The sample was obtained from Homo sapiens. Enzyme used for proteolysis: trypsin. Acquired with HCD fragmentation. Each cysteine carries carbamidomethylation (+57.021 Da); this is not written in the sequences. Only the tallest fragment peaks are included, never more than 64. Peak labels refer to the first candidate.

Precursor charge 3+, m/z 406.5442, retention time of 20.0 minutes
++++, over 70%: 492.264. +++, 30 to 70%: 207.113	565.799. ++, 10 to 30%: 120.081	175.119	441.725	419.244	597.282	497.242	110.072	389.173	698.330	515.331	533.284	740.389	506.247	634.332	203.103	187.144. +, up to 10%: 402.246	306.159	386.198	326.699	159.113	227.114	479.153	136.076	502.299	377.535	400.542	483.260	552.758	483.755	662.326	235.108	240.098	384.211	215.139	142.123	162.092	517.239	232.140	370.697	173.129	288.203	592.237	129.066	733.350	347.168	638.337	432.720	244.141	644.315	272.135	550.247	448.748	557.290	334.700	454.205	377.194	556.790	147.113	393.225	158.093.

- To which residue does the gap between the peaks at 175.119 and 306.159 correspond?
  Observed difference: 131.040. Matching residue: methionine (M). Residue mass: 131.040.

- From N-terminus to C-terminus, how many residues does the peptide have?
  10 amino acid residues.

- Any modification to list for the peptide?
  None to report.

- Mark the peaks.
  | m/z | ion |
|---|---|
| 110.072 | immonium H |
| 120.081 | immonium F |
| 158.093 | y1-NH3 |
| 175.119 | y1 |
| 207.113 | a2 |
| 235.108 | b2 |
| 244.141 | internal SR |
| 306.159 | y2 |
| 370.697 | y6 2+ |
| 377.535 | y9 3+ |
| 400.542 | parent-H2O 3+ |
| 419.244 | y3 |
| 448.748 | y7 2+ |
| 483.260 | y8-H2O 2+ |
| 483.755 | y8-NH3 2+ |
| 492.264 | y8 2+ |
| 556.790 | y9-H2O 2+ |
| 557.290 | y9-H2O 2+ M+1 |
| 565.799 | y9 2+ |
| 634.332 | a6 |
| 644.315 | b6-H2O |
| 662.326 | b6 |
| 740.389 | y6 |

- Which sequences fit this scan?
  * SFSRPSHLMR (prob. 99%)